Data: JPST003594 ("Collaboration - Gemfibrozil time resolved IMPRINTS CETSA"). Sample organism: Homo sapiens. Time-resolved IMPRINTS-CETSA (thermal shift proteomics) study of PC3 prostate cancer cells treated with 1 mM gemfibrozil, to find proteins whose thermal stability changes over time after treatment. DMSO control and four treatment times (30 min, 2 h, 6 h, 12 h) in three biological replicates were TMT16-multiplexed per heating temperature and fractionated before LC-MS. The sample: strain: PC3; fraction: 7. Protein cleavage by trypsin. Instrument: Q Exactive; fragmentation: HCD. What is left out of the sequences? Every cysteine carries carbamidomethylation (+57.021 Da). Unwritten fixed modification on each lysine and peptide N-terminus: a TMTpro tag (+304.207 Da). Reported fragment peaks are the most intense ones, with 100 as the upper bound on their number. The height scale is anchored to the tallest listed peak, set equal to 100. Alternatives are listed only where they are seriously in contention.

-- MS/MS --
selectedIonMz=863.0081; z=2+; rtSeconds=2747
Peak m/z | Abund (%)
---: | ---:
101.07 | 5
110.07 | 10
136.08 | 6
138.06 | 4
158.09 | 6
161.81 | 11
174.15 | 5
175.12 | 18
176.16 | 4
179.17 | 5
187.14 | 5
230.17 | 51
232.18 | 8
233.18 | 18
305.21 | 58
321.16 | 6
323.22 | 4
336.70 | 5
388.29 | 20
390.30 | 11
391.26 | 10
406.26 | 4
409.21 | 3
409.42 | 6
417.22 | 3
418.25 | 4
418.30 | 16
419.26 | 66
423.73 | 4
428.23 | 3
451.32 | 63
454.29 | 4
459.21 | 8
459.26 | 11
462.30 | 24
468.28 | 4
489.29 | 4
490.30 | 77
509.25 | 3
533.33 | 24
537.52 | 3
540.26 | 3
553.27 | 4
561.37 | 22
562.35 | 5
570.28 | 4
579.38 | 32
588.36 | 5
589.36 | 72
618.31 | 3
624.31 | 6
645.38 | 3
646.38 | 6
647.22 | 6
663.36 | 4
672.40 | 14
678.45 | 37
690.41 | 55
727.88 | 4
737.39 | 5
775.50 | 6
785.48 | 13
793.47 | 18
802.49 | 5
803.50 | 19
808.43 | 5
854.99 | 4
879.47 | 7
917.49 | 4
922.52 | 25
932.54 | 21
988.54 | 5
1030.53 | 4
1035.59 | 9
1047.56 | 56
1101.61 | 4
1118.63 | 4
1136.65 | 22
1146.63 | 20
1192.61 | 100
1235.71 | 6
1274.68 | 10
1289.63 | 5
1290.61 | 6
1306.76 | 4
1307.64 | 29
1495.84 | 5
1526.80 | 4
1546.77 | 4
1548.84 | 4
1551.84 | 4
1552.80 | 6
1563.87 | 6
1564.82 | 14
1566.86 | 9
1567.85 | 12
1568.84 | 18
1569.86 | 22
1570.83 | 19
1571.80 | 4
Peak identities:
  101.07 imm. Q
  305.21 intact tag
  391.26 a1
  419.26 b1
  451.32 y1
  459.21 int(TIED)
  462.30 a2
  490.30 b2
  561.37 a3
  562.35 y2-17
  579.38 y2
  589.36 b3
  672.40 b4-18
  678.45 y3
  690.41 b4
  775.50 a5
  785.48 b5-18
  793.47 y4
  803.50 b5
  922.52 y5
  932.54 b6
  1030.53 b7-17
  1035.59 y6
  1047.56 b7
  1118.63 y7-18
  1136.65 y7
  1146.63 b8
  1235.71 y8
  1274.68 b9
  1306.76 y9
Suggested sequence: NAVTIEDVQK [99%]
Theoretical neutral mass: 1723.9965 Da | Mass error: +3.0 ppm | Share of listed intensity explained: 55% | Bond coverage: 9 of 9 | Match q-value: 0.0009 | Protein: Phosphoserine aminotransferase (PSAT1, Q9Y617) | Organism: Homo sapiens | Cleavage: one end was not made by the enzyme | Residues whose order the peaks leave open: none